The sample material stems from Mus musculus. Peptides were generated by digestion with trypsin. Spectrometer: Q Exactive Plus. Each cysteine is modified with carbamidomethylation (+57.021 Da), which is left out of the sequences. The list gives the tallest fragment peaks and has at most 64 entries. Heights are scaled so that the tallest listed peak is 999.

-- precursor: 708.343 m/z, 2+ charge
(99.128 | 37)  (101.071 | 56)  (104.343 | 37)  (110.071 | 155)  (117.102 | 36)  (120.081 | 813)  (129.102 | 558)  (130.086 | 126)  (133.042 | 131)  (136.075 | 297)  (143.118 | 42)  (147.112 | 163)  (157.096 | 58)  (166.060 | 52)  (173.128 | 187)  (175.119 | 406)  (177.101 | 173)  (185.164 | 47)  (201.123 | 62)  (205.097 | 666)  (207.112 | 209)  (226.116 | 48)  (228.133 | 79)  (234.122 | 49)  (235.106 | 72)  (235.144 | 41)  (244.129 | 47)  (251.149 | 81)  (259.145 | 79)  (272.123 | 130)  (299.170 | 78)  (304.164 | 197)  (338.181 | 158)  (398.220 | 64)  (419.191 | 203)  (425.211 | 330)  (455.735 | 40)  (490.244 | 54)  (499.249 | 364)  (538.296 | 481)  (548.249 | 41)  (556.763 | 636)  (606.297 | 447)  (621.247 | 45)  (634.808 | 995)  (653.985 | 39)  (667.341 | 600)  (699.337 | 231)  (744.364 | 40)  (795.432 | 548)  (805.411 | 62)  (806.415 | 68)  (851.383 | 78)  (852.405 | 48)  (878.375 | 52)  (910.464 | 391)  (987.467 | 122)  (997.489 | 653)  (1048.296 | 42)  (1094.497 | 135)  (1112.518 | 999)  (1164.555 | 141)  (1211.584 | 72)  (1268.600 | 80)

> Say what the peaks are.
mz,ion
120.08,imm(F)
129.10,GV-CO internal
136.08,imm(Y)
157.10,GV internal
173.13,LS-CO internal
175.12,y1
177.10,a2
201.12,LS internal
205.10,b2
244.13,DK internal
272.12,GVD internal
304.16,b3
338.18,y2
398.22,y6 2+
419.19,b4
425.21,y3
455.74,y7 2+
490.24,y8-H2O 2+
499.25,y8 2+
538.30,y4
548.25,y9-NH3 2+
556.76,y9 2+
606.30,y10 2+
621.25,b6
634.81,y11 2+
667.34,y5
699.34,p-H2O 2+
795.43,y6
910.46,y7
997.49,y8
1094.50,y9-H2O
1112.52,y9
1211.58,y10
1268.60,y11

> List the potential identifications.
1. FGVDSDKELSYR, probability 99%